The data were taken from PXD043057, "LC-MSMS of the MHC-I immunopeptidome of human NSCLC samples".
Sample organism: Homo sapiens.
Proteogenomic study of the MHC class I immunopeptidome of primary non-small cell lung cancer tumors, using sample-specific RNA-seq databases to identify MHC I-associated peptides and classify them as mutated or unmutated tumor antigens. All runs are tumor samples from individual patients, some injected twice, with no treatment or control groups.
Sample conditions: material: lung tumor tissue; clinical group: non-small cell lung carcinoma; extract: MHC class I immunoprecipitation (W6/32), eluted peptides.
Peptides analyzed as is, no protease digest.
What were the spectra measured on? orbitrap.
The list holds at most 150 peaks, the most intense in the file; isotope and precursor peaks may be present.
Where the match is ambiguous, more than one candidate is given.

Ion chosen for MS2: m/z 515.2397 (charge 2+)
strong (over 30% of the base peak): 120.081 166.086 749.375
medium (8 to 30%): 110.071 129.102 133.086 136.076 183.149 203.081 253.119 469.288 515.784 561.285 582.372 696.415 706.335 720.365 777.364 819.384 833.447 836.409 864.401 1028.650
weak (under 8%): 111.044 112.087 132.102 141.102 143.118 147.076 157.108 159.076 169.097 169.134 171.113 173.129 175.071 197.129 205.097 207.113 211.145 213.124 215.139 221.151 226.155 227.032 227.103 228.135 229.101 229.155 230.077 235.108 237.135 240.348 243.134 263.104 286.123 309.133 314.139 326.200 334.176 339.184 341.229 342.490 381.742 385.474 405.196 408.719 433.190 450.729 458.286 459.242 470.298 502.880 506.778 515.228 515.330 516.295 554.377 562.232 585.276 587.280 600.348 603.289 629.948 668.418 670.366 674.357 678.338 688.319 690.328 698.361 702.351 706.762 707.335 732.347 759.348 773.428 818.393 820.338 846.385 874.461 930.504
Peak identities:
y1 +F: 166.09
y2 +S: 253.12
b2 +KP: 226.16
b5 +MGF: 561.29
b6 +E: 690.33
b7 +S: 777.36
y2-H2O: 235.11
b3-H2O: 339.18
b7-H2O: 759.35
b8-H2O: 846.39
int. PMG: 286.12
int. PMGF: 433.19
int. PMGFE: 562.23
Imm-F: 120.08
Best match: KPMGFESSF
Conf.: confident, 99%
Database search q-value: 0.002 | Protein's organism: Homo sapiens
Probably co-isolated: RAIQINPAF (2+), giving y3 334.18, b3 341.23, b4 469.29, b5 582.37, b6 696.42